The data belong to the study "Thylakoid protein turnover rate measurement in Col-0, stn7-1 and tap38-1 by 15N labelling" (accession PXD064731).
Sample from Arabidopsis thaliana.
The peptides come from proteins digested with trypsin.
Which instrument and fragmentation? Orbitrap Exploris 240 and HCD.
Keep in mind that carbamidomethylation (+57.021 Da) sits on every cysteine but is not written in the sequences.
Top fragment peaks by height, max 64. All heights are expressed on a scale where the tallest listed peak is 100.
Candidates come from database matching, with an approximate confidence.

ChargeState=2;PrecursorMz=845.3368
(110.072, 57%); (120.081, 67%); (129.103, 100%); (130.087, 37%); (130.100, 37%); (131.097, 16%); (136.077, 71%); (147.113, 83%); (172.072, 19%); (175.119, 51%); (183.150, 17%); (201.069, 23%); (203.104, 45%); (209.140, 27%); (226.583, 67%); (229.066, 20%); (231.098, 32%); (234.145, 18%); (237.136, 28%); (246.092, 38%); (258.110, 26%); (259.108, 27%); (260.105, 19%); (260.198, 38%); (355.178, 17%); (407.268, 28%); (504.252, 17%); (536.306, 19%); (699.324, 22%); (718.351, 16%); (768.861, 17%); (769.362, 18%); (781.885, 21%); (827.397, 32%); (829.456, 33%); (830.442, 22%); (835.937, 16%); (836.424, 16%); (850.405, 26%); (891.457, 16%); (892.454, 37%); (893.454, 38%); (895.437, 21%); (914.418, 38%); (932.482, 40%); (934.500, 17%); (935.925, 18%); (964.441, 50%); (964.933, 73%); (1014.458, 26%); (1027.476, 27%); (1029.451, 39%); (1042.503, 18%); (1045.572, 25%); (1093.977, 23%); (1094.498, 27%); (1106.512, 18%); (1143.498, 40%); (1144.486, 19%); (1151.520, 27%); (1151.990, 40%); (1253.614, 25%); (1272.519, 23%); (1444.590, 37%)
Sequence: MNGDENDSCMEFLK (prob. 99%)
Modifications: only the fixed ones
Calculated monoisotopic mass: 1688.6480 Da
Share of listed intensity explained: 31%
Cleavages seen: 10 of 13
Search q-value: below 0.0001
Neutral mass: 1688.659 Da
Order not fixed by the main ion series: M1-N2, G3-D4, C9-M10
Fragment assignments: 147.113 y1+, 260.198 y2+, 407.268 y3+, 536.306 y4+, 827.397 y6+, 914.418 y7+, 1029.451 y8+, 1143.498 y9+, 1272.519 y10+, 1444.590 y12+, 246.092 b2+, 129.103 y1-H2O+, 130.087 y1-NH3+, 229.066 b2-NH3+, 120.081 imm. F